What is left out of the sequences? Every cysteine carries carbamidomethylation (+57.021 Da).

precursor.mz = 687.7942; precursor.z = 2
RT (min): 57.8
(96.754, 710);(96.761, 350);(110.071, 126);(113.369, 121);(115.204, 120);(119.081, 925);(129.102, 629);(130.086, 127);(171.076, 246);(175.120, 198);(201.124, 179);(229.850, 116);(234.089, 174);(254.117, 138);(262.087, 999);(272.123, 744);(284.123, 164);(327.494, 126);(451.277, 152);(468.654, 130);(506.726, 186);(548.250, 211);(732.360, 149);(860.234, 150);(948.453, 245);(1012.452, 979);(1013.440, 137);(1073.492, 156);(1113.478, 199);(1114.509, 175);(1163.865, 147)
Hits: {"TCTPSSFHYM[Oxidation]K": "60%"}
Precursor neutral mass: 1373.574 Da
Peak assignments:
(96.754, 710) none;(96.761, 350) none;(110.071, 126) imm H;(113.369, 121) none;(115.204, 120) none;(119.081, 925) none;(129.102, 629) y1-H2O;(130.086, 127) y1-NH3;(171.076, 246) none;(175.120, 198) none;(201.124, 179) none;(229.850, 116) none;(234.089, 174) a2;(254.117, 138) none;(262.087, 999) b2;(272.123, 744) PSS internal;(284.123, 164) none;(327.494, 126) none;(451.277, 152) none;(468.654, 130) none;(506.726, 186) y8²⁺;(548.250, 211) y9-H2O²⁺;(732.360, 149) none;(860.234, 150) none;(948.453, 245) y8-CH4SO;(1012.452, 979) y8;(1013.440, 137) none;(1073.492, 156) none;(1113.478, 199) none;(1114.509, 175) none;(1163.865, 147) none

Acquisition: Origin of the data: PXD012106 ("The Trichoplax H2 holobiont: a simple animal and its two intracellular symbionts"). Sampled organism(s): Trichoplax sp. H2. Metaproteomics of whole Trichoplax H2 animals hosting two intracellular bacterial symbionts. Pooled samples of 10 or 30 individuals were analysed to characterise symbiont physiology. No experimental contrast between conditions is designed. Experimental condition: material: whole animals. The digesting enzyme was trypsin. The measurements used Q Exactive as the mass spectrometer and HCD for fragmentation.